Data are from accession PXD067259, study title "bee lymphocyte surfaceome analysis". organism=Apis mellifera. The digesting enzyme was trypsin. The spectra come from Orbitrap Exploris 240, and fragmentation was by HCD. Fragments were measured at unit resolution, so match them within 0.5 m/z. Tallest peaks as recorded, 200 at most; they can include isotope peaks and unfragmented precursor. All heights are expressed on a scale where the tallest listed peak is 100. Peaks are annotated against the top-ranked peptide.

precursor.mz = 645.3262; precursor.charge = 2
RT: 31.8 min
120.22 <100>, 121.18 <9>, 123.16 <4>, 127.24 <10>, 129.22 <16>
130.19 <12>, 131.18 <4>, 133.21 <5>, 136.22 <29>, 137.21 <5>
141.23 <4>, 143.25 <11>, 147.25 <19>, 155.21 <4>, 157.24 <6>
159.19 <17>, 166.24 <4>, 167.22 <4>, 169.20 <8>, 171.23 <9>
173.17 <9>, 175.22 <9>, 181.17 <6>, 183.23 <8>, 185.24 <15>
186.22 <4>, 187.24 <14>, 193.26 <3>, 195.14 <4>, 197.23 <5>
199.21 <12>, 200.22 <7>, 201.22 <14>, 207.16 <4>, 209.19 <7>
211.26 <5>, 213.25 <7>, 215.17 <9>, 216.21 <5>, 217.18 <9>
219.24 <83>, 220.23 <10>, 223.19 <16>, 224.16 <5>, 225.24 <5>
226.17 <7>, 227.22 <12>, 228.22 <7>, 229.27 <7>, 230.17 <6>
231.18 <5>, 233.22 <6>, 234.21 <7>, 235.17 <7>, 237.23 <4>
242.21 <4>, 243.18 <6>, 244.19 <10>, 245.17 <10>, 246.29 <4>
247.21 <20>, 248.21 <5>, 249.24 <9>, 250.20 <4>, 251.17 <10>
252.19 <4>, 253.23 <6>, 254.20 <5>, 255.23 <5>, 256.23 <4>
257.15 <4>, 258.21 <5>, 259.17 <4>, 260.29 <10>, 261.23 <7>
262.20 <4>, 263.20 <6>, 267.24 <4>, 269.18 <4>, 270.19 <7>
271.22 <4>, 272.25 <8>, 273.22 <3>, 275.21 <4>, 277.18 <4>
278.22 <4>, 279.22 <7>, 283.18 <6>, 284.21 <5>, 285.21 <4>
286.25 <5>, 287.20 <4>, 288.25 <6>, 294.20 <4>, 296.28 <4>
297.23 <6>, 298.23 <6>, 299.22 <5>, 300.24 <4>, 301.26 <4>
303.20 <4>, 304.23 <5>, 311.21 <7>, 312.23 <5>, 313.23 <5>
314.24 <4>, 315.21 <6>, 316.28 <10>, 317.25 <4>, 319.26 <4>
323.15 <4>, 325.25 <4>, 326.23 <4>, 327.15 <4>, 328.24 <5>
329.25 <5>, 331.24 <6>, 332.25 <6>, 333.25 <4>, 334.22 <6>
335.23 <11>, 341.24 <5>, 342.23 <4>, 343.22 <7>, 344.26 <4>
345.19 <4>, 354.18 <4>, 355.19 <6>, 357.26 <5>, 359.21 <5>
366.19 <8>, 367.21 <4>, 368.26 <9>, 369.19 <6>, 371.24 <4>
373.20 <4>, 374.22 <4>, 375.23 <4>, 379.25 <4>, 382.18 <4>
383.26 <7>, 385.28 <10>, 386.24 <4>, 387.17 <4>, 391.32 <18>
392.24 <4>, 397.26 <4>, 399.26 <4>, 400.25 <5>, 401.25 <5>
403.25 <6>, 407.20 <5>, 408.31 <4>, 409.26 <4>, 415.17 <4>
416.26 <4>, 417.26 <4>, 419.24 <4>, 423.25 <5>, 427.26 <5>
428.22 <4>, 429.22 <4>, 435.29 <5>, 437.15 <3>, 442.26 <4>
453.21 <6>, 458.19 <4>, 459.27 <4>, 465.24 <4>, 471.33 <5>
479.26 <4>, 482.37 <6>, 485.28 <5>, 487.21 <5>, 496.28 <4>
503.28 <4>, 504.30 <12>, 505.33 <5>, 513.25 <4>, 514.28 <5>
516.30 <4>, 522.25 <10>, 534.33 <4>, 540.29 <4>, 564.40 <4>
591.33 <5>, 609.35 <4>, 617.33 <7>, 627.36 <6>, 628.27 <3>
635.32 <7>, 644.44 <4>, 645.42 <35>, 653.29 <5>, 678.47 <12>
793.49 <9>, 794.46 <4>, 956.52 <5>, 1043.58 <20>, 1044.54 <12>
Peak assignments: 147.25 is y1 +K | 260.29 is y2 +L | 391.32 is y3 +M | 504.30 is y4 +I | 678.47 is y6 +SS | 793.49 is y7 +D | 956.52 is y8 +Y | 1043.58 is y9 +S | 522.25 is y9++ | 247.21 is b2 +FV | 334.22 is b3 +S | 129.22 is y1-H2O | 316.28 is b3-H2O | 479.26 is b4-H2O | 219.24 is a2 | 136.22 is immonium Y | 392.24 is y3 13C | 505.33 is y4 13C | 794.46 is y7 13C | 1044.54 is y9 13C
Top candidate: FVSYDSSIMLK
Assignment confidence: confident
Could also be: none
PTMs: none
Precursor error: +0.4 ppm
Backbone bonds with an ion: 8 of 10
Source protein: Uncharacterized protein LOC724160 isoform X1 (724160, A0A7M7FXS7)
Protein positions: 306-316
Taxon: Apis mellifera
Neutral mass: 1288.638 Da
Termini: one end was not made by the enzyme
Order taken from the database: F1-V2